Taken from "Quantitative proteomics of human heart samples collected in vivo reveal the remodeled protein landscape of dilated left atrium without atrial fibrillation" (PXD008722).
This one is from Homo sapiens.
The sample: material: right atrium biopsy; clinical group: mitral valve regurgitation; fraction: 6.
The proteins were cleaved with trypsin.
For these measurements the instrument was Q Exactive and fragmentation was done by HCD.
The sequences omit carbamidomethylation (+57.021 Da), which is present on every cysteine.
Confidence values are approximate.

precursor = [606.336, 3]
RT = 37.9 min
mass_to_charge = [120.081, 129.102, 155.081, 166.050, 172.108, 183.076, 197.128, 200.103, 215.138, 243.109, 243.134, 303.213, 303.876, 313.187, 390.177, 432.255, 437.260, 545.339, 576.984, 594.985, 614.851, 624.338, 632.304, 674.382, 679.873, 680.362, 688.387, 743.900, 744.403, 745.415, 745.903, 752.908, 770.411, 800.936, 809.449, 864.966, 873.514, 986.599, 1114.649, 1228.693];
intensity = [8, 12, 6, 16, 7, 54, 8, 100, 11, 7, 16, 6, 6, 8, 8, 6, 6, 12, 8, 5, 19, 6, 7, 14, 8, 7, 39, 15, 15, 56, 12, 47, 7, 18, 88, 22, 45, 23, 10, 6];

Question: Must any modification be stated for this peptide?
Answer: No modification to report.

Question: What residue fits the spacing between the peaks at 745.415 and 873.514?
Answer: The peaks are 128.099 apart, matching lysine (K) with residue mass 128.095.

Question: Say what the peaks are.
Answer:
- 303.213: y2 +RK
- 432.255: y3 +E
- 545.339: y4 +I
- 674.382: y5 +E
- 745.415: y6 +A
- 873.514: y7 +K
- 437.260: y7²⁺
- 986.599: y8 +I
- 1114.649: y9 +Q
- 1228.693: y10 +N
- 614.851: y10²⁺
- 688.387: y11²⁺ +F
- 752.908: y12²⁺ +E
- 809.449: y13²⁺ +L
- 200.103: b2 +AQ
- 313.187: b3 +L
- 129.102: y1-H2O
- 679.873: y11-NH3²⁺
- 743.900: y12-H2O²⁺
- 800.936: y13-NH3²⁺
- 864.966: y14-NH3²⁺
- 183.076: b2-NH3
- 172.108: a2
- 215.138: int(LE-CO)
- 243.109: int(NQ)
- 243.134: int(LE)
- 390.177: int(FNQ)
- 120.081: imm F
- 744.403: y12-H2O²⁺ isotope

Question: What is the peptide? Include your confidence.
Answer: AQLEFNQIKAEIERK (confidence 0.99)

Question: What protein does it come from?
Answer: Myosin-6 (MYH6, P13533), residues 1563 to 1577; it is shared, with other genes numbering 1.

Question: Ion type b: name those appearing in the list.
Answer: b2 and b3.